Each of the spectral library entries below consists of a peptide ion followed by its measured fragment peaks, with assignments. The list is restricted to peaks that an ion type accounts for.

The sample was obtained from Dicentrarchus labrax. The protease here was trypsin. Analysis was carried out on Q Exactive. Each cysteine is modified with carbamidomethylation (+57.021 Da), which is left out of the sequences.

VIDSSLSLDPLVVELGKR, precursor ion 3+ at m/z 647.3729
mz:173.129 | rel_int:17 | label:int(SL-CO); mz:175.119 | rel_int:13 | label:y1;
mz:183.149 | rel_int:10 | label:int(PL-CO); mz:185.165 | rel_int:87 | label:a2;
mz:201.123 | rel_int:23 | label:int(SL); mz:211.144 | rel_int:10 | label:int(PL);
mz:213.160 | rel_int:21 | label:b2; mz:229.119 | rel_int:10 | label:int(ID);
mz:272.088 | rel_int:20 | label:int(DSS-H2O); mz:290.099 | rel_int:9 | label:int(DSS);
mz:310.213 | rel_int:8 | label:int(PLV); mz:316.150 | rel_int:11 | label:int(IDS);
mz:328.186 | rel_int:9 | label:b3; mz:360.235 | rel_int:7 | label:y3;
mz:473.320 | rel_int:11 | label:y4; mz:505.822 | rel_int:18 | label:y9^2+;
mz:563.335 | rel_int:7 | label:y10^2+; mz:602.362 | rel_int:16 | label:y5;
mz:701.430 | rel_int:32 | label:y6; mz:800.499 | rel_int:23 | label:y7;
mz:913.583 | rel_int:8 | label:y8; mz:1010.636 | rel_int:100 | label:y9;
mz:1125.663 | rel_int:33 | label:y10; mz:1238.745 | rel_int:13 | label:y11;
mz:1325.781 | rel_int:17 | label:y12
Chance of being right: 99%

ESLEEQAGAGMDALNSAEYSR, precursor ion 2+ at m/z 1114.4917
mz:175.119 | rel_int:13 | label:y1; mz:199.071 | rel_int:9 | label:b2-H2O;
mz:217.082 | rel_int:8 | label:b2; mz:240.098 | rel_int:13 | label:int(EQ-H2O);
mz:241.082 | rel_int:9 | label:int(EE-H2O); mz:243.134 | rel_int:17 | label:int(LE);
mz:258.109 | rel_int:15 | label:int(EQ); mz:259.092 | rel_int:15 | label:int(EE);
mz:262.151 | rel_int:15 | label:y2; mz:312.155 | rel_int:23 | label:b3-H2O;
mz:330.165 | rel_int:9 | label:b3; mz:369.141 | rel_int:18 | label:int(EEQ-H2O);
mz:372.177 | rel_int:13 | label:int(LEE); mz:387.151 | rel_int:9 | label:int(EEQ);
mz:425.214 | rel_int:26 | label:y3; mz:441.198 | rel_int:17 | label:b4-H2O;
mz:459.208 | rel_int:10 | label:b4; mz:554.256 | rel_int:18 | label:y4;
mz:625.293 | rel_int:11 | label:y5; mz:712.326 | rel_int:21 | label:y6;
mz:769.337 | rel_int:13 | label:b7-H2O; mz:809.339 | rel_int:7 | label:y7-NH3;
mz:826.367 | rel_int:35 | label:y7; mz:939.455 | rel_int:14 | label:y8;
mz:1010.490 | rel_int:52 | label:y9; mz:1125.519 | rel_int:36 | label:y10;
mz:1256.557 | rel_int:16 | label:y11; mz:1313.580 | rel_int:72 | label:y12;
mz:1384.616 | rel_int:32 | label:y13; mz:1441.636 | rel_int:100 | label:y14;
mz:1512.675 | rel_int:53 | label:y15; mz:1623.710 | rel_int:12 | label:y16-NH3;
mz:1640.735 | rel_int:11 | label:y16; mz:1641.728 | rel_int:12 | label:y16 isotope;
mz:1769.774 | rel_int:9 | label:y17
Chance of being right: 99%

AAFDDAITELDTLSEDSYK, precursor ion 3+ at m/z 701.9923
mz:147.113 | rel_int:15 | label:y1; mz:187.144 | rel_int:15 | label:int(IT-CO);
mz:189.087 | rel_int:8 | label:int(DT-CO); mz:197.129 | rel_int:7 | label:int(IT-H2O);
mz:203.103 | rel_int:11 | label:int(TE-CO); mz:215.139 | rel_int:9 | label:int(IT);
mz:217.082 | rel_int:11 | label:int(DT); mz:229.118 | rel_int:8 | label:int(LD);
mz:231.098 | rel_int:25 | label:int(TE); mz:263.103 | rel_int:7 | label:int(FD);
mz:302.098 | rel_int:15 | label:int(DDA); mz:310.176 | rel_int:14 | label:y2;
mz:332.109 | rel_int:8 | label:int(SED); mz:378.130 | rel_int:16 | label:int(FDD);
mz:397.208 | rel_int:28 | label:y3; mz:419.141 | rel_int:7 | label:int(SEDS);
mz:449.166 | rel_int:17 | label:int(AFDD); mz:459.208 | rel_int:9 | label:int(TELD);
mz:502.194 | rel_int:8 | label:b5-H2O; mz:512.235 | rel_int:25 | label:y4;
mz:520.204 | rel_int:12 | label:b5; mz:573.230 | rel_int:7 | label:b6-H2O;
mz:591.240 | rel_int:22 | label:b6; mz:641.277 | rel_int:19 | label:y5;
mz:704.325 | rel_int:9 | label:b7; mz:728.309 | rel_int:100 | label:y6;
mz:787.360 | rel_int:7 | label:b8-H2O; mz:841.393 | rel_int:35 | label:y7;
mz:942.442 | rel_int:32 | label:y8; mz:1039.458 | rel_int:14 | label:y9-H2O;
mz:1057.469 | rel_int:37 | label:y9; mz:1152.541 | rel_int:9 | label:y10-H2O;
mz:1170.554 | rel_int:12 | label:y10; mz:1382.631 | rel_int:7 | label:y12-H2O;
mz:1383.637 | rel_int:8 | label:y12-H2O isotope
Chance of being right: 99%

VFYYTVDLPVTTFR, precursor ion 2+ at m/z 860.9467
mz:120.081 | rel_int:86 | label:immonium F; mz:136.076 | rel_int:79 | label:immonium Y;
mz:175.119 | rel_int:27 | label:y1; mz:219.149 | rel_int:64 | label:a2;
mz:247.108 | rel_int:8 | label:int(YT-H2O); mz:247.144 | rel_int:83 | label:b2;
mz:265.118 | rel_int:9 | label:int(YT); mz:283.144 | rel_int:15 | label:int(FY-CO);
mz:299.139 | rel_int:27 | label:int(YY-CO); mz:311.137 | rel_int:24 | label:int(FY);
mz:327.133 | rel_int:11 | label:int(YY); mz:410.171 | rel_int:18 | label:int(YYT-H2O);
mz:410.207 | rel_int:28 | label:b3; mz:428.181 | rel_int:9 | label:int(YYT);
mz:524.281 | rel_int:9 | label:y4; mz:656.306 | rel_int:9 | label:b5-H2O;
mz:720.403 | rel_int:100 | label:y6; mz:833.487 | rel_int:87 | label:y7;
mz:948.514 | rel_int:90 | label:y8; mz:1047.583 | rel_int:43 | label:y9;
mz:1148.631 | rel_int:71 | label:y10; mz:1311.694 | rel_int:36 | label:y11;
mz:1474.756 | rel_int:14 | label:y12
Chance of being right: 90%